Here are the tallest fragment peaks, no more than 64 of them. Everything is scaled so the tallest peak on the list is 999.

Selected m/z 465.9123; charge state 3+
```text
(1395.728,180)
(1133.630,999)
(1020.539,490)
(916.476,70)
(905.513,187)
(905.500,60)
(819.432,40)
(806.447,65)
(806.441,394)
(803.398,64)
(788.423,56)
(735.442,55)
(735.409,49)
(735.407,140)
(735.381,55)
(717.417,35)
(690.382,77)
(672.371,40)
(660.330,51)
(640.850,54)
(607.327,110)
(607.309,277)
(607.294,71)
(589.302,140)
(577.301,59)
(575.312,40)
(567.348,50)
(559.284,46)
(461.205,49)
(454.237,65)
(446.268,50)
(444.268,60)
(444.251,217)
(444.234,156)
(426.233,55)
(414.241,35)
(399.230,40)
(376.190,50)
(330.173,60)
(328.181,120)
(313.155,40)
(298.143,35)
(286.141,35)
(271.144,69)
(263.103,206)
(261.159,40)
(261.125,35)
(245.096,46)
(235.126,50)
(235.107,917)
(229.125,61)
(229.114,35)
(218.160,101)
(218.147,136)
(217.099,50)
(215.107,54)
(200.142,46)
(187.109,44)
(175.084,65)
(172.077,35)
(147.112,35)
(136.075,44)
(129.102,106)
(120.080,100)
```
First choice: DFLDVAKYPEAK
Conf.: 99%
Elemental formula: C65H98N14O20
Intensity explained: 69%
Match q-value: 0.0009
Taxon: Pseudomonas syringae
Fragment annotation:
| m/z | ion |
|---|---|
| 120.080 | imm F |
| 129.102 | y1-H2O |
| 136.075 | imm Y |
| 147.112 | y1 |
| 200.142 | y2-H2O |
| 218.147 | y2 |
| 235.107 | a2 |
| 245.096 | b2-H2O |
| 261.125 | internal YP |
| 261.159 | internal FL |
| 263.103 | b2 |
| 286.141 | internal DVA |
| 298.143 | internal PEA |
| 376.190 | b3 |
| 426.233 | y4-H2O |
| 444.251 | y4 |
| 461.205 | internal YPEA |
| 589.302 | y5-H2O |
| 607.309 | y5 |
| 640.850 | y11++ |
| 735.407 | y6 |
| 788.423 | y7-H2O |
| 806.441 | y7 |
| 905.513 | y8 |
| 1020.539 | y9 |
| 1133.630 | y10 |
| 1395.728 | precursor |

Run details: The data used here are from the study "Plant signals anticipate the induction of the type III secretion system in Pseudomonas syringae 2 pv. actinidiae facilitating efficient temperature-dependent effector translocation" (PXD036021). Origin (species): Pseudomonas syringae. Digested with trypsin. Instrument of acquisition: TripleTOF 5600.